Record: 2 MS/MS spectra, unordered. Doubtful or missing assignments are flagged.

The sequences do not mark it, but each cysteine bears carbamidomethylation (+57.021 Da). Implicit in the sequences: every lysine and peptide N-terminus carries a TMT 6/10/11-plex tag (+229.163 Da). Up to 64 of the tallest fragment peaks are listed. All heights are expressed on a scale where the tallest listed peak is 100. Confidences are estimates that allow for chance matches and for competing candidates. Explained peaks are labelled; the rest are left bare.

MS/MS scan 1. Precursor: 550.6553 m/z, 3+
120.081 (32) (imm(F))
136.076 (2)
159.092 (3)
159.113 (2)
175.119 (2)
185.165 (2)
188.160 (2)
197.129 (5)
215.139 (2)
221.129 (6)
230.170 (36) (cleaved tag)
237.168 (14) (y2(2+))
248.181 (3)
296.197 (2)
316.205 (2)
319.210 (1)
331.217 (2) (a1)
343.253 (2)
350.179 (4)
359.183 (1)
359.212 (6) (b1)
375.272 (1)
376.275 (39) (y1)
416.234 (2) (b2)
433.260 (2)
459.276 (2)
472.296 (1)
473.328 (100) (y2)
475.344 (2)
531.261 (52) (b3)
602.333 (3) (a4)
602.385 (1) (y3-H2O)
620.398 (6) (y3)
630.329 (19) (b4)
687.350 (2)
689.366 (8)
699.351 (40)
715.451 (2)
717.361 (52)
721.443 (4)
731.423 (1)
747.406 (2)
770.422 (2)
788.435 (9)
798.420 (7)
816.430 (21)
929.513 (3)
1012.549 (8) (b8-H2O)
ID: EGDVLLSSFPK
Probability correct: 85%
Calculated monoisotopic mass: 1648.9442 Da
Bond coverage: 7 of 10

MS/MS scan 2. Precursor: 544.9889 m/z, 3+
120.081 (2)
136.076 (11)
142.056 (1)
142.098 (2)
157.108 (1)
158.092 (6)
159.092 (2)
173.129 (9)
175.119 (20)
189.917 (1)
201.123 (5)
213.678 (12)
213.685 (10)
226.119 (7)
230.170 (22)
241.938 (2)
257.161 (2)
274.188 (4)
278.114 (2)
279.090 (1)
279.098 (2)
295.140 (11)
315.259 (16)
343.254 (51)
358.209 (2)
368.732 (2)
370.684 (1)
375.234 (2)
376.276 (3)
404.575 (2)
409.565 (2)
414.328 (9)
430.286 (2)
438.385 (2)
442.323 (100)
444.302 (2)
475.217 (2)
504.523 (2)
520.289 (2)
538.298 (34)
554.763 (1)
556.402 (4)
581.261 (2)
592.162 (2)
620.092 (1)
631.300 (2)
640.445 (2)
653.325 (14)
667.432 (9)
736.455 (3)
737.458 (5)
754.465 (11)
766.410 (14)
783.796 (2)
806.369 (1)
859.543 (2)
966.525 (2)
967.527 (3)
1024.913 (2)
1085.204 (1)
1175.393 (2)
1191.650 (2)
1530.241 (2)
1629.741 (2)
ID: no peptide assigned

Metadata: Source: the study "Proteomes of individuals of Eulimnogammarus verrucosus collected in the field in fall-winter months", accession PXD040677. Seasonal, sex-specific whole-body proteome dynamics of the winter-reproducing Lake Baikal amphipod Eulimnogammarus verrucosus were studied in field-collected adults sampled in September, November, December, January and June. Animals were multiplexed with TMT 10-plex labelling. Conditions of this sample: organism: Eulimnogammarus verrucosus; material: whole body; setting: lake littoral, field collected. Protease used: trypsin. The experiment used Q Exactive HF as its mass spectrometer. Peaks come from MaxQuant's processed lists, in which most multiply charged fragments are given as 1+.